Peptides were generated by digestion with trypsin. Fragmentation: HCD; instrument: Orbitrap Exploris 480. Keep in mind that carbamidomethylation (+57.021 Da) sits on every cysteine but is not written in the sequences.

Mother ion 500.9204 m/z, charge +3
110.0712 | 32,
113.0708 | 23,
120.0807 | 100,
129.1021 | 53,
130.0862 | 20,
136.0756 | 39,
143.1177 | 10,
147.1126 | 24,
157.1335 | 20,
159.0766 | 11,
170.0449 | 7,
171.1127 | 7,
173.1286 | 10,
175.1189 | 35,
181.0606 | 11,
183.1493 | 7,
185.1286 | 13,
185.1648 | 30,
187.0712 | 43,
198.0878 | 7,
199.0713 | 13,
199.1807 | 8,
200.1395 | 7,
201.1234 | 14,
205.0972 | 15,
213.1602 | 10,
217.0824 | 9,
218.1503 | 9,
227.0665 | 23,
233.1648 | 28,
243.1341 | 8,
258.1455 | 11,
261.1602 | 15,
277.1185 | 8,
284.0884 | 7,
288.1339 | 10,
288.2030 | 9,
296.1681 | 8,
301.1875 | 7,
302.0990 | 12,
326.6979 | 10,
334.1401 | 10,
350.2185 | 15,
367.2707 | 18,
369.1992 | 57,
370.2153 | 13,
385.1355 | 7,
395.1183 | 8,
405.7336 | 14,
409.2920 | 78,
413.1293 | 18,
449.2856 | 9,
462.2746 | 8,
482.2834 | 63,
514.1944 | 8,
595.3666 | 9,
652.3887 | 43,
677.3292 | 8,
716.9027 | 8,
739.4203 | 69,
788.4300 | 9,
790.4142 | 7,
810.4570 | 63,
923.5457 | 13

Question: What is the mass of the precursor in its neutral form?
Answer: Computed: 1499.739 Da. Method: (m/z − 1.00728) × 3.

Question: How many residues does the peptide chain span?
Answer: Residues: 14.

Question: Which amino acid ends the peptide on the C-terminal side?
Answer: R, that is, arginine.

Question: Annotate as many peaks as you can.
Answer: 175.1189 y1, 369.1992 y3, 482.2834 y4, 595.3666 y5, 652.3887 y6, 326.6979 y6++, 739.4203 y7, 370.2153 y7++, 810.4570 y8, 405.7336 y8++, 923.5457 y9, 462.2746 y9++, 302.0990 b3, 227.0665 b2-H2O, 284.0884 b3-H2O, 413.1293 b4-H2O, 217.0824 a2, 143.1177 GI-CO internal, 157.1335 LA-CO internal, 159.0766 AS internal, 171.1127 GI internal, 185.1286 LA internal, 187.0712 GE internal, 233.1648 FL-CO internal, 258.1455 SGI internal, 261.1602 FL internal, 277.1185 EF internal, 334.1401 GEF internal, 110.0712 immonium H, 120.0807 immonium F

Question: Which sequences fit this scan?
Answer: EDGEFLASGIIGHR
Estimated probability: 99%

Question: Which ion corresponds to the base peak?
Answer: The peak at m/z 120.0807 comes from immonium F, that is, the immonium ion of phenylalanine.

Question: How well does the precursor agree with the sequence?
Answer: The m/z should be 500.9196 in theory, so the error is +1.7 ppm.